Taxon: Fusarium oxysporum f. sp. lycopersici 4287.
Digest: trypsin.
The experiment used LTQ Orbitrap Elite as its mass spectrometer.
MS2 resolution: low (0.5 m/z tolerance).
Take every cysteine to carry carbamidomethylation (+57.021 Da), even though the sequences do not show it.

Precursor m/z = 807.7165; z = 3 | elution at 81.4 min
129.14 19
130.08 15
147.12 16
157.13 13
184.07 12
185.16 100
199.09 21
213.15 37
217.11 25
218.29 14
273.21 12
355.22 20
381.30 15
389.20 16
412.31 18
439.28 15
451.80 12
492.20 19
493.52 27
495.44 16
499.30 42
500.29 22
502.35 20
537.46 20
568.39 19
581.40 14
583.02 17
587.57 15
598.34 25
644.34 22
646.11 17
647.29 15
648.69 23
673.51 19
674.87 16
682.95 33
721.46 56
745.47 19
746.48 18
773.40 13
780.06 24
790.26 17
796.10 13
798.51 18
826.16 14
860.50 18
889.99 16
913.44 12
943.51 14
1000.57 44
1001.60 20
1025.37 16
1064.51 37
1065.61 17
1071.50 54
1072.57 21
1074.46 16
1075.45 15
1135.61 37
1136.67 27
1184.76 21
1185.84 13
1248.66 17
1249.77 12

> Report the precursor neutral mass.
2420.128 Da, from (m/z − 1.00728) × 3.

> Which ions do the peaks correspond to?
147.12 -> y1 | 355.22 -> y3 | 412.31 -> y4 | 499.30 -> y5 | 598.34 -> y6 | 745.47 -> y7 | 860.50 -> y8 | 1064.51 -> y10 | 1135.61 -> y11 | 1248.66 -> y12 | 213.15 -> b2 | 644.34 -> b7 | 1074.46 -> b12 | 129.14 -> y1-H2O | 185.16 -> a2 | 568.39 -> y11++ or y17-H2O+++ | 1065.61 -> y10 M+1 | 1136.67 -> y11 M+1 | 1249.77 -> y12 M+1

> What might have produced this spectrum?
VLGDDGSGTNSAVIAGM[Oxidation]DFVSGHAK
Certainty: confident

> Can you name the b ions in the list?
b2, b7 and b12.

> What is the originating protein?
Cuticle-degrading protease (FOXG_12263, A0A0J9VNU2), residues 206 to 230.

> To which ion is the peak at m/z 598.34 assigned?
The m/z 598.34 peak is y6, meaning the last 6 residues (VSGHAK), charge 1+.